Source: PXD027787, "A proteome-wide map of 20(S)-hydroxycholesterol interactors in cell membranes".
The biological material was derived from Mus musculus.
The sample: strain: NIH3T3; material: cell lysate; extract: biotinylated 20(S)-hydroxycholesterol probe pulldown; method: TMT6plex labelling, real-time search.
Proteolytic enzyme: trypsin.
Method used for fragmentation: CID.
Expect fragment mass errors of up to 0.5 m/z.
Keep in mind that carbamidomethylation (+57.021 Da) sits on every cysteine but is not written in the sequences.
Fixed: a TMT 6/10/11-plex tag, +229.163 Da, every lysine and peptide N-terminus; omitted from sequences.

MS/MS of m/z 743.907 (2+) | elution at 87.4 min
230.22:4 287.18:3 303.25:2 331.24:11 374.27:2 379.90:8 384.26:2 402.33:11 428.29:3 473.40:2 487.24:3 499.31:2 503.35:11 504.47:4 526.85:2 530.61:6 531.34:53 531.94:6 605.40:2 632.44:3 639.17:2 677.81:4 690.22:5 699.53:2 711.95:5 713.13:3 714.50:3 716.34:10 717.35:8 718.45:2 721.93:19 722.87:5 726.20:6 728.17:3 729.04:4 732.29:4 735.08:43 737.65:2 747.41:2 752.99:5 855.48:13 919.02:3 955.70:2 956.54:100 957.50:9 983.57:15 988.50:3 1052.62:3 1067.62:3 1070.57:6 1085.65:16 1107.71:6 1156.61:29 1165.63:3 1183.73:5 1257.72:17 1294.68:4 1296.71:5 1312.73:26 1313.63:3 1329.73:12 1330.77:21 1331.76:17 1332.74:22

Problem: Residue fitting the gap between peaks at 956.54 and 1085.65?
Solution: Gap 129.11: glutamate (E), residue mass 129.04.

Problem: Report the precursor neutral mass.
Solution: 1485.799 Da, calculated as (m/z − 1.00728) × 2.

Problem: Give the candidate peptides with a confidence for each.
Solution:
1. TAEPNLQSLER, 0.99

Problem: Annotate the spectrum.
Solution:
y2-NH3	287.18
a1	303.25
b1	331.24
a2	374.27
b2-H2O	384.26
b2	402.33
y4-NH3	487.24
a3	503.35
b3	531.34
y5	632.44
a5	714.50
parent-H2O++	735.08
b6	855.48
y8	956.54
y8 M+1	957.50
b7	983.57
b8-H2O	1052.62
y9-H2O	1067.62
b8	1070.57
y9	1085.65
y10	1156.61
b9-H2O	1165.63
b9	1183.73
b10-H2O	1294.68
b10	1312.73
b10 M+1	1313.63

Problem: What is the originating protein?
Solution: Protein tweety homolog 3 (Ttyh3, Q6P5F7), residues 146 to 156.